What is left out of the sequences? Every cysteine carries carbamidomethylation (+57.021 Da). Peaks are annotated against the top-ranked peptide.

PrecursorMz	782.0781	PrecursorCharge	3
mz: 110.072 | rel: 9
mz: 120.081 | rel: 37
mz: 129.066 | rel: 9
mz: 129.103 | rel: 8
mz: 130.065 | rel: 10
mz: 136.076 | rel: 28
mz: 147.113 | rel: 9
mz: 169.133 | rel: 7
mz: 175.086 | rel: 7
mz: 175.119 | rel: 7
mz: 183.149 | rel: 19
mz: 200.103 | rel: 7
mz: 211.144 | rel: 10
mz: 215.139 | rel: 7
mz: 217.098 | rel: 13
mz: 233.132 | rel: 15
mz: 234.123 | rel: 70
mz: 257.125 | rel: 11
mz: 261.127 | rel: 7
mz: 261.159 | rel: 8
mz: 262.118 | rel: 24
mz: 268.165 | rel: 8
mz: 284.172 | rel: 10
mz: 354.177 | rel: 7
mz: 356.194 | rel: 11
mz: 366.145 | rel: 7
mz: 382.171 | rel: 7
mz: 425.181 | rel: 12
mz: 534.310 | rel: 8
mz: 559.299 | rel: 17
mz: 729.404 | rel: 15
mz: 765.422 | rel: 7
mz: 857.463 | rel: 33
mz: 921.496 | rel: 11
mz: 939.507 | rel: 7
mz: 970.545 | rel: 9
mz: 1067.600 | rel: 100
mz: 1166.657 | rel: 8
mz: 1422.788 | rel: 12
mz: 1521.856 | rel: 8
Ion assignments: 110.072 = immonium H, 120.081 = immonium F, 129.066 = int(GA), 129.103 = y(1)-H2O, 136.076 = immonium Y, 147.113 = y(1), 183.149 = int(PL-CO), 200.103 = int(AQ), 211.144 = int(PL), 234.123 = a(2), 257.125 = int(GAQ), 262.118 = b(2), 268.165 = int(PLG), 284.172 = y(2), 356.194 = int(VGAQ), 425.181 = b(3), 559.299 = y(5), 729.404 = y(7), 857.463 = y(9), 970.545 = y(10), 1067.600 = y(11), 1422.788 = y(15), 1521.856 = y(16)
Best match: NFYGGNGIVGAQVPLGAGIGFAHK
Certainty: confident, 99%
Modifications: none; Formula: C108H162N30O29; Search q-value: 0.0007; Stretches of unproven order: N1-F2, G4-I8, G10-V13, G16-A17, G18-I19, G20-A22

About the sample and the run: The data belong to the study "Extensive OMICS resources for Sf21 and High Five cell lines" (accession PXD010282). Species listed for the study: Spodoptera frugiperda and Trichoplusia ni. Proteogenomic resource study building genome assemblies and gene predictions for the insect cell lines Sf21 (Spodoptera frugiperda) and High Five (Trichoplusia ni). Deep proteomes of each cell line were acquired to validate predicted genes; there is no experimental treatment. The proteins underwent trypsin digestion. Where isotope peaks gave a fragment's charge, it was converted to its singly charged m/z.